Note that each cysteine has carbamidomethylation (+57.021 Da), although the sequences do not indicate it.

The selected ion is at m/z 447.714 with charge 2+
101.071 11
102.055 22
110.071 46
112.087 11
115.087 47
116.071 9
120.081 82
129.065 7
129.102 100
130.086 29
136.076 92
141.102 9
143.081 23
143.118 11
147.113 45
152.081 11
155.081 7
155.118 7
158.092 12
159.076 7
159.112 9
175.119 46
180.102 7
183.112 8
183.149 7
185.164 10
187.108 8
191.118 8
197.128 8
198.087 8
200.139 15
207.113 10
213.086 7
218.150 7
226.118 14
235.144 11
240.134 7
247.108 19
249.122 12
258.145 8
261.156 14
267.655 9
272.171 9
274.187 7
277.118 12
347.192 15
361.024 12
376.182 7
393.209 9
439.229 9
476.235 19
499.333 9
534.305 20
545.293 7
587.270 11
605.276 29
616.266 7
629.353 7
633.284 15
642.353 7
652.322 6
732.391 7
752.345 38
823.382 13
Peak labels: 147.11 y1+ +K, 347.19 y3+ +AE, 476.24 y4+ +E, 605.28 y5+ +E, 752.35 y6+ +F, 823.38 y7+ +A, 143.08 b2+ +AA, 129.10 y1-H2O+, 130.09 y1-NH3+, 258.15 y2-H2O+, 587.27 y5-H2O+, 115.09 a2+, 102.06 immonium E, 120.08 immonium F
Assignment: AAFEEAEK, 0.99
Calculated monoisotopic mass: 893.4131 Da
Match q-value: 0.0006
Neutral mass: 893.413 Da

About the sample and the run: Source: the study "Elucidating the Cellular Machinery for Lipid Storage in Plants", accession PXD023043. Derived from Nicotiana benthamiana. The study searches for proteins that interact with lipid droplet biogenesis factors in plants. GFP-tagged Arabidopsis LDIP and SEIPIN1 (with or without co-expressed LEC2) or free GFP were transiently expressed in Nicotiana benthamiana leaves and captured on GFP-Trap beads, and co-purified proteins were identified by mass spectrometry. Leaf lysate GFP-Trap affinity capture, SDS elution, stacking-gel concentration, reduction/alkylation, in-gel trypsin digestion; nanoLC (EASY-nLC 1000, PepMap C18) MS/MS on Q Exactive. Sample details: material: leaf GFP affinity capture eluate; extract: GFP-Trap pull-down, in-gel trypsin digest. Protease: trypsin. Instrument: Q Exactive.